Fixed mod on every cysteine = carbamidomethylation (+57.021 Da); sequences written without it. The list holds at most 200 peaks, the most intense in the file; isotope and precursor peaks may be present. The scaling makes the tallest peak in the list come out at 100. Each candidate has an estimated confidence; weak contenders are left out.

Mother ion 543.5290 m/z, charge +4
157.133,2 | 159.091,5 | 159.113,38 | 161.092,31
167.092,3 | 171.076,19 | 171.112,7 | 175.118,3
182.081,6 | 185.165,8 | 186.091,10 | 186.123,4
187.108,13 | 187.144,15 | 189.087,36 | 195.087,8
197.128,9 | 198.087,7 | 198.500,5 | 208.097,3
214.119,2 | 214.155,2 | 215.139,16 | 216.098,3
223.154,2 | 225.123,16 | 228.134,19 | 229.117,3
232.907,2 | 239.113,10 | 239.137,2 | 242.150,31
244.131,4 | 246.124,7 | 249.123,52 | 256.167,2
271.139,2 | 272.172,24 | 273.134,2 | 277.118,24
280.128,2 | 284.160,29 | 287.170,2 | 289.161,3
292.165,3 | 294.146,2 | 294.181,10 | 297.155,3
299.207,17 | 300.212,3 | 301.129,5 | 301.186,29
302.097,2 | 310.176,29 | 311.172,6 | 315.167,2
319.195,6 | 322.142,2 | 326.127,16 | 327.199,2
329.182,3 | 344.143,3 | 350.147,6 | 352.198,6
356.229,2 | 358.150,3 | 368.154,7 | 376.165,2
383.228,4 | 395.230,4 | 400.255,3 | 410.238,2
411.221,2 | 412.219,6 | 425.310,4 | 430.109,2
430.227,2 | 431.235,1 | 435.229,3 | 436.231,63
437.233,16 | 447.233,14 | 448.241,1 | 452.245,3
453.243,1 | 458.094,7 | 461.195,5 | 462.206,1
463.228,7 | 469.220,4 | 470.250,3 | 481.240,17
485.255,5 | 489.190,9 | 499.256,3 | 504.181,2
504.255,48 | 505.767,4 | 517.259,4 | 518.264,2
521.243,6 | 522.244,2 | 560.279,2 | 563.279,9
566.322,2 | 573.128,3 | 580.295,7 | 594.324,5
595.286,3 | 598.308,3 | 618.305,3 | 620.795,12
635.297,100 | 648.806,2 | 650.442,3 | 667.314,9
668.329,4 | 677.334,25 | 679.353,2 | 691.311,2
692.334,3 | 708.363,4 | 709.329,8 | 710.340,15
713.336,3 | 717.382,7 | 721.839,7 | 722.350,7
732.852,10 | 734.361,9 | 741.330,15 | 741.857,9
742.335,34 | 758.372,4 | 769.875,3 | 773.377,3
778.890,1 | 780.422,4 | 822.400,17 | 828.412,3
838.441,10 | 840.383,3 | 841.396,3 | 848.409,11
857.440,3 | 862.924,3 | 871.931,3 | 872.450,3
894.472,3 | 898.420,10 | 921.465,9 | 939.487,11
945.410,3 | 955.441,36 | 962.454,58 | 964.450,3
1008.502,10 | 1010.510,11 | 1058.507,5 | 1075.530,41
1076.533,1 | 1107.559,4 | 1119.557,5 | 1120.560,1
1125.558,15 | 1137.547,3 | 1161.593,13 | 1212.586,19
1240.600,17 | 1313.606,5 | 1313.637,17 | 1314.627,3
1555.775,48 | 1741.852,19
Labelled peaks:
  161.092 a2
  171.076 b2-H2O
  189.087 b2
  284.160 b3-H2O
  292.165 y2-H2O
  297.155 internal QSV-H2O
  310.176 y2
  311.172 internal LQS-H2O
  315.167 internal QSV
  326.127 internal MGH
  329.182 internal LQS
  350.147 internal ETH-H2O
  352.198 internal THI
  358.150 internal GHY
  368.154 internal ETH
  412.219 b4-H2O
  430.227 b4
  431.235 b4 isotope
  447.233 y3
  481.240 internal IETH
  489.190 internal MGHY
  499.256 b5-H2O
  504.255 y4
  517.259 b5
  518.264 b5 isotope
  598.308 b6-H2O
  635.297 y5
  648.806 y11-NH3++
  713.336 y12-NH3++
  721.839 y12++
  734.361 y6
  769.875 y13-NH3++
  848.409 y7
  862.924 b16++
  945.410 y8-NH3
  962.454 y8
  1058.507 y9-NH3
  1075.530 y9
  1076.533 y9 isotope
  1212.586 y10
  1313.637 y11
  1555.775 y13
  1741.852 y15
Sequence: STLQSVIETHINNVMGHYK (prob. 0.99)
Mods: none
Precursor mass error: +1.3 ppm
Intensity explained: 39%
Backbone bonds with an ion: 15 of 18
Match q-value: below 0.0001
Source protein: Beta-xylanase (SMACR_07668, A0A8S8ZVI3)
Protein positions: 120-138
Organism: Sordaria macrospora
Order taken from the database: S1-T2, L3-Q4, Y18-K19
Probably co-isolated: FEIDDATKEWTFK, charge 3, m/z 543.93; its peaks: b2 277.118, y2 294.181, y3 395.230, y6 838.441, y7 939.487, y9 1125.558

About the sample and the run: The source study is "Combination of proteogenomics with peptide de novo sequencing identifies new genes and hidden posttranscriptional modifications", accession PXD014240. organism=Sordaria macrospora. Digestion protease: trypsin.